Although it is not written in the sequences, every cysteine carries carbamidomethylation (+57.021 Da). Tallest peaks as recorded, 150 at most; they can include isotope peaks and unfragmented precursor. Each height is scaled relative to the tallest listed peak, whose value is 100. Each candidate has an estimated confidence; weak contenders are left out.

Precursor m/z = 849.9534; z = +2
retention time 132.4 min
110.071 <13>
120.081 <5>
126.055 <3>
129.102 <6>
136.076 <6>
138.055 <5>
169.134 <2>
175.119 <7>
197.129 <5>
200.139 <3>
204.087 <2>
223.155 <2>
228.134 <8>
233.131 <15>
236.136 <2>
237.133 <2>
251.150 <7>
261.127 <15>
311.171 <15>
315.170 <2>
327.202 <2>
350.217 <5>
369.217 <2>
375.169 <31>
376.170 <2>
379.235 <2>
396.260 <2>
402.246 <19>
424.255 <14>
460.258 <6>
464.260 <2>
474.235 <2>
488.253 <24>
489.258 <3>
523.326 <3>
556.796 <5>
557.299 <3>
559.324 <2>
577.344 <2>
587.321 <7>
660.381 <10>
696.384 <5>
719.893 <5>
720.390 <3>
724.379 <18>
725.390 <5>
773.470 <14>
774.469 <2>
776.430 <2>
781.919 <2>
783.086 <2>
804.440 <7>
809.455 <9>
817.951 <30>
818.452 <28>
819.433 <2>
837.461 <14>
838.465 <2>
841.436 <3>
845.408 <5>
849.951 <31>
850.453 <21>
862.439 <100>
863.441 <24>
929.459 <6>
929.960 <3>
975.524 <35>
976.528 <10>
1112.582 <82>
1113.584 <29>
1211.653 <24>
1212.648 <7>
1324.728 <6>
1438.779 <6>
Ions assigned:
175.119 y1
402.246 y3
862.439 y7
975.524 y8
1112.582 y9
556.796 y9++
1211.653 y10
1324.728 y11
1438.779 y12
719.893 y12++
776.430 y13++
261.127 b2
375.169 b3
488.253 b4
587.321 b5
724.379 b6
837.461 b7
845.408 y7-NH3
197.129 b2-CH4SO
311.171 b3-CH4SO
424.255 b4-CH4SO
523.326 b5-CH4SO
660.381 b6-CH4SO
773.470 b7-CH4SO
233.131 a2
460.258 a4
559.324 a5
696.384 a6
817.951 p-CH4SO++
841.436 p-NH3++
849.951 p++
200.139 internal IN-CO
223.155 internal HL-CO
228.134 internal IN
237.133 internal VH
251.150 internal HL
327.202 internal NLV
350.217 internal LVH
464.260 internal NLVH
110.071 imm. H
120.081 imm. F
376.170 b3 iso1
489.258 b4 iso1
557.299 y9++ iso1
720.390 y12++ iso1
774.469 b7-CH4SO iso1
818.452 p-CH4SO++ iso1
838.465 b7 iso1
850.453 p++ iso1
863.441 y7 iso1
976.528 y8 iso1
1113.584 y9 iso1
1212.648 y10 iso1
ID: M(+15.99)INLVHLPTFDNLR
P(correct): 99%
Other contenders: none found
Elemental formula: C76H123N21O21S | Mass error: -0.0 ppm | Explained intensity: 91% | From protein: AAEL008829-PA (AaeL_AAEL008829, A0A1S4FKP5) | Residues: 1149-1162 | Residues whose order the peaks leave open: P8-D11, N12-L13

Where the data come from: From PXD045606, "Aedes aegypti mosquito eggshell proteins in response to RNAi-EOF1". This one is from Aedes aegypti aegypti. Eggshells enriched by Dounce homogenization and filtration, extracted in 6 M guanidine HCl, ethanol precipitated, run 1 cm into SDS-PAGE gel, in-gel trypsin/LysC digestion, Q Exactive Plus nanoESI LC-MS/MS. Sample details: material: eggshell from mature ovarian follicles; extract: 6 M guanidine hydrochloride extraction, gel band; time: 4 days after blood meal. Enzyme: trypsin. Data acquired on Q Exactive Plus.